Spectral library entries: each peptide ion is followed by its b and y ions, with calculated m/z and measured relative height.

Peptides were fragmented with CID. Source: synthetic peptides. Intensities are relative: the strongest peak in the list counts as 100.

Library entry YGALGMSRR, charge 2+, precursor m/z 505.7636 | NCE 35
  (175.119, 41) [y1]
  (221.092, 78) [b2]
  (275.150, 3) [y4 2+]
  (292.129, 100) [b3]
  (303.661, 10) [y5 2+]
  (331.220, 4) [y2]
  (360.203, 36) [y6 2+]
  (395.721, 33) [y7 2+]
  (405.213, 9) [b4]
  (418.252, 13) [y3]
  (424.232, 38) [y8 2+]
  (462.235, 4) [b5]
  (549.293, 12) [y4]
  (593.275, 6) [b6]
  (606.314, 42) [y5]
  (719.398, 12) [y6]
  (790.435, 3) [y7]
  (836.408, 65) [b8]
  (847.457, 3) [y8]

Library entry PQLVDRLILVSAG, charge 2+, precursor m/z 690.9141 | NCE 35
  (226.119, 3) [b2]
  (234.108, 7) [y3]
  (333.177, 5) [y4]
  (339.203, 3) [b3]
  (411.745, 3) [b7 2+]
  (438.271, 2) [b4]
  (446.261, 12) [y5]
  (468.287, 22) [b8 2+]
  (524.829, 74) [b9 2+]
  (553.298, 5) [b5]
  (559.345, 6) [y6]
  (574.364, 100) [b10 2+]
  (578.358, 1) [y11 2+]
  (617.880, 46) [b11 2+]
  (642.388, 2) [y12 2+]
  (653.398, 12) [b12 2+]
  (672.429, 6) [y7]
  (709.399, 3) [b6]
  (822.483, 6) [b7]
  (828.530, 4) [y8]
  (935.567, 50) [b8]
  (943.557, 4) [y9]
  (1042.625, 5) [y10]
  (1048.651, 36) [b9]
  (1147.720, 42) [b10]
  (1155.710, 6) [y11]

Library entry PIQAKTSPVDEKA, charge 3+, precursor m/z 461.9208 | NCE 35
  (211.144, 21) [b2]
  (218.150, 5) [y2]
  (269.671, 1) [b5 2+]
  (320.195, 4) [b6 2+]
  (329.674, 42) [y6 2+]
  (339.203, 11) [b3]
  (347.193, 36) [y3]
  (363.711, 10) [b7 2+]
  (373.190, 10) [y7 2+]
  (410.240, 11) [b4]
  (412.237, 7) [b8 2+]
  (423.714, 10) [y8 2+]
  (487.761, 5) [y9 2+]
  (519.285, 41) [b10 2+]
  (523.280, 25) [y10 2+]
  (538.335, 12) [b5]
  (561.288, 10) [y5]
  (583.806, 14) [b11 2+]
  (587.309, 100) [y11 2+]
  (639.382, 5) [b6]
  (643.851, 22) [y12 2+]
  (647.854, 11) [b12 2+]
  (658.341, 21) [y6]
  (726.414, 8) [b7]
  (745.373, 5) [y7]
  (846.420, 5) [y8]

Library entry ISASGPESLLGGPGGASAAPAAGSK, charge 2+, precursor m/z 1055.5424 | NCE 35
  (362.203, 5) [y4]
  (433.241, 1) [y5]
  (530.293, 54) [y6]
  (601.330, 17) [y7]
  (642.309, 3) [b7]
  (672.367, 8) [y8]
  (729.341, 2) [b8]
  (759.400, 21) [y9]
  (830.437, 7) [y10]
  (842.425, 9) [b9]
  (847.939, 16) [y20 2+]
  (876.450, 12) [y21 2+]
  (887.458, 10) [y11]
  (919.966, 9) [y22 2+]
  (944.480, 3) [y12]
  (955.509, 22) [b10]
  (999.000, 3) [y24 2+]
  (1012.531, 9) [b11]
  (1041.532, 47) [y13]
  (1069.552, 4) [b12]
  (1098.554, 47) [y14]
  (1155.575, 100) [y15]
  (1223.627, 3) [b14]
  (1268.659, 42) [y16]
  (1280.648, 3) [b15]
  (1351.685, 9) [b16]
  (1381.743, 9) [y17]
  (1438.717, 3) [b17]
  (1468.775, 9) [y18]
  (1509.754, 9) [b18]
  (1580.792, 33) [b19]
  (1694.871, 2) [y20]
  (1748.881, 5) [b21]
  (1751.892, 1) [y21]
  (1819.918, 7) [b22]
  (1876.940, 1) [b23]

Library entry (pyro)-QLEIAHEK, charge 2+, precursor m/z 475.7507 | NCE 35
  (147.113, 2) [y1]
  (225.123, 17) [b2]
  (276.155, 16) [y2]
  (299.171, 5) [y5 2+]
  (338.177, 11) [b6 2+]
  (354.166, 61) [b3]
  (363.693, 6) [y6 2+]
  (413.214, 35) [y3]
  (420.235, 1) [y7 2+]
  (467.250, 13) [b4]
  (484.251, 100) [y4]
  (538.287, 5) [b5]
  (597.336, 46) [y5]
  (675.346, 15) [b6]
  (726.378, 8) [y6]
  (804.389, 12) [b7]

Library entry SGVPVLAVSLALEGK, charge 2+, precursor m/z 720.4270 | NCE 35
  (244.129, 2) [b3]
  (333.177, 3) [y3]
  (440.250, 2) [b5]
  (446.261, 6) [y4]
  (517.298, 6) [y5]
  (553.334, 6) [b6]
  (598.866, 100) [y12 2+]
  (624.372, 6) [b7]
  (630.382, 4) [y6]
  (648.400, 2) [y13 2+]
  (810.472, 3) [b9]
  (816.483, 10) [y8]
  (887.520, 10) [y9]
  (923.556, 2) [b10]
  (994.593, 6) [b11]
  (1000.604, 6) [y10]
  (1099.672, 1) [y11]
  (1107.677, 3) [b12]
  (1196.725, 23) [y12]
  (1236.720, 3) [b13]

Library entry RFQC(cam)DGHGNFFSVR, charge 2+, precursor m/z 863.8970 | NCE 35
  (361.219, 1) [y3]
  (432.235, 2) [b3]
  (508.288, 2) [y4]
  (536.723, 3) [b9 2+]
  (592.266, 2) [b4]
  (610.257, 10) [b10 2+]
  (655.356, 2) [y5]
  (683.791, 4) [b11 2+]
  (707.293, 89) [b5]
  (727.307, 3) [b12 2+]
  (764.314, 3) [b6]
  (769.399, 2) [y6]
  (776.841, 2) [b13 2+]
  (785.846, 4) [y13 2+]
  (826.421, 5) [y7]
  (901.373, 5) [b7]
  (958.395, 2) [b8]
  (963.480, 3) [y8]
  (1020.501, 100) [y9]
  (1072.438, 2) [b9]
  (1135.528, 2) [y10]
  (1219.506, 2) [b10]
  (1295.559, 2) [y11]
  (1366.575, 2) [b11]
  (1423.617, 2) [y12]
  (1552.675, 5) [b13]
  (1570.686, 4) [y13]